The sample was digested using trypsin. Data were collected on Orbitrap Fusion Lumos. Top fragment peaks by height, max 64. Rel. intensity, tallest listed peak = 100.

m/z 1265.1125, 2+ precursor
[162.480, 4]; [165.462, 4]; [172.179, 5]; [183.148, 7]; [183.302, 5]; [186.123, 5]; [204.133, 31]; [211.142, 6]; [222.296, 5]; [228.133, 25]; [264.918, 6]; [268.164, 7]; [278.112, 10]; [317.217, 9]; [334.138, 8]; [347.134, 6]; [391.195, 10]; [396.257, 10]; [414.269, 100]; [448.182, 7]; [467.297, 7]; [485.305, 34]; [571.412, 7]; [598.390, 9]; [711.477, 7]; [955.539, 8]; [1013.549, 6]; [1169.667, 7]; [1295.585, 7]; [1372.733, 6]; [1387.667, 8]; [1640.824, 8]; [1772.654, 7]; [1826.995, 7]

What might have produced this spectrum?
LNYSTYFNQNDTIEDLLAPLGK, 0.90

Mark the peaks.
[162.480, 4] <?>; [165.462, 4] <?>; [172.179, 5] <?>; [183.148, 7] <int(PL-CO)>; [183.302, 5] <?>; [186.123, 5] <y2-H2O>; [204.133, 31] <y2>; [211.142, 6] <int(PL)>; [222.296, 5] <?>; [228.133, 25] <b2>; [264.918, 6] <?>; [268.164, 7] <int(PLG)>; [278.112, 10] <int(NY)>; [317.217, 9] <y3>; [334.138, 8] <?>; [347.134, 6] <?>; [391.195, 10] <b3>; [396.257, 10] <y4-H2O>; [414.269, 100] <y4>; [448.182, 7] <?>; [467.297, 7] <?>; [485.305, 34] <y5>; [571.412, 7] <?>; [598.390, 9] <y6>; [711.477, 7] <y7>; [955.539, 8] <y9>; [1013.549, 6] <?>; [1169.667, 7] <y11>; [1295.585, 7] <?>; [1372.733, 6] <?>; [1387.667, 8] <?>; [1640.824, 8] <?>; [1772.654, 7] <?>; [1826.995, 7] <?>

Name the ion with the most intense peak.
The peak at m/z 414.269 is the ion y4, which here means the last 4 residues (PLGK), charge 1+.

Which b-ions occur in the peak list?
b2 and b3.